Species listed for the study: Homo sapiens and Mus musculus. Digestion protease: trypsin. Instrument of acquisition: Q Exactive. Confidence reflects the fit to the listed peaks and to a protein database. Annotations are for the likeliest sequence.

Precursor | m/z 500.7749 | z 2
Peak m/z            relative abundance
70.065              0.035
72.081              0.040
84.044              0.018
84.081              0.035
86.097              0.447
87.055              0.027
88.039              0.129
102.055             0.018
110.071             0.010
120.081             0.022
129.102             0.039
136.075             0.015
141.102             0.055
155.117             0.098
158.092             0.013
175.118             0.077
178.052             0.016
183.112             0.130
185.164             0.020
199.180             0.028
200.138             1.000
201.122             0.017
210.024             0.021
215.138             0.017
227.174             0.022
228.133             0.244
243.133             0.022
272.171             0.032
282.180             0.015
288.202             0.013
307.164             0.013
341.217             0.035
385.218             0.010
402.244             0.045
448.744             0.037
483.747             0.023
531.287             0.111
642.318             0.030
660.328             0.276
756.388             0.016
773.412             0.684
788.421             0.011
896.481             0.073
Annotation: {"imm E-H2O": 84.044, "imm L/I": 86.097, "a1": 87.055, "imm E": 102.055, "y1-NH3": 158.092, "y1": 175.118, "internal IL-CO": 199.180, "a2": 200.138, "internal LE-CO": 215.138, "internal IL": 227.174, "b2": 228.133, "internal LE": 243.133, "y2": 288.202, "b3": 341.217, "y3-NH3": 385.218, "y3": 402.244, "y4": 531.287, "y5-H2O": 642.318, "y5": 660.328, "y6-NH3": 756.388, "y6": 773.412}
Hits:
1) NILEENLR - almost certain, 99%
Calculated monoisotopic mass: 999.5349 Da | Precursor error: +0.3 ppm | Share of listed intensity explained: 78% | Cleavages seen: 6 of 7 | Order not shown by the fragments: N1-I2